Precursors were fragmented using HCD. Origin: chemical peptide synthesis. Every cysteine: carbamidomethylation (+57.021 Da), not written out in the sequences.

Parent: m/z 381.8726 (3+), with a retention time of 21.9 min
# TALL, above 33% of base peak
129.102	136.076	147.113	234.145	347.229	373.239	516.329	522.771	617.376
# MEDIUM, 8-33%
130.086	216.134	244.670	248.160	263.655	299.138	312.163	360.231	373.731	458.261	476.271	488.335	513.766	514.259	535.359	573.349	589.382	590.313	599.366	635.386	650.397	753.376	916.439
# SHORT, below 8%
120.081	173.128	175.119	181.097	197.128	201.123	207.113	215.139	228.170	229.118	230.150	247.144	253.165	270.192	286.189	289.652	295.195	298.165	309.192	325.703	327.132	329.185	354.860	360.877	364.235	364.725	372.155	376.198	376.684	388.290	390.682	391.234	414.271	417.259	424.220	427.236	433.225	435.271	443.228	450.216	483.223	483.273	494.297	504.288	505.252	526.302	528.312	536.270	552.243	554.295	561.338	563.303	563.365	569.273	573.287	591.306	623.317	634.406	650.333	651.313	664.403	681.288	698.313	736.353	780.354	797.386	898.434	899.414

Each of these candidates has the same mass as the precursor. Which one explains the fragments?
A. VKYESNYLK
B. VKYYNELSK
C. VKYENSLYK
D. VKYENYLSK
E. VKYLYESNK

It is B, VKYYNELSK. Matched fragment ions of the b and y series: 6 for A, 12 for B, 6 for C, 9 for D and 6 for E.

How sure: almost certain
Fragment ions: 147.113 -> y_1 | 234.145 -> y_2 | 347.229 -> y_3 | 476.271 -> y_4 | 590.313 -> y_5 | 753.376 -> y_6 | 916.439 -> y_7 | 522.771 -> y_8++ | 228.170 -> b_2 | 391.234 -> b_3 | 554.295 -> b_4 | 797.386 -> b_6 | 129.102 -> y_1-H2O | 130.086 -> y_1-NH3 | 216.134 -> y_2-H2O | 458.261 -> y_4-H2O | 573.287 -> y_5-NH3 | 736.353 -> y_6-NH3 | 898.434 -> y_7-H2O | 899.414 -> y_7-NH3 | 513.766 -> y_8-H2O++ | 514.259 -> y_8-NH3++ | 650.333 -> b_5-H2O | 651.313 -> b_5-NH3 | 780.354 -> b_6-NH3 | 390.682 -> b_6-NH3++ | 526.302 -> a_4 | 376.198 -> precursor-NH3+++ | 569.273 -> int. KYYN | 136.076 -> immonium Y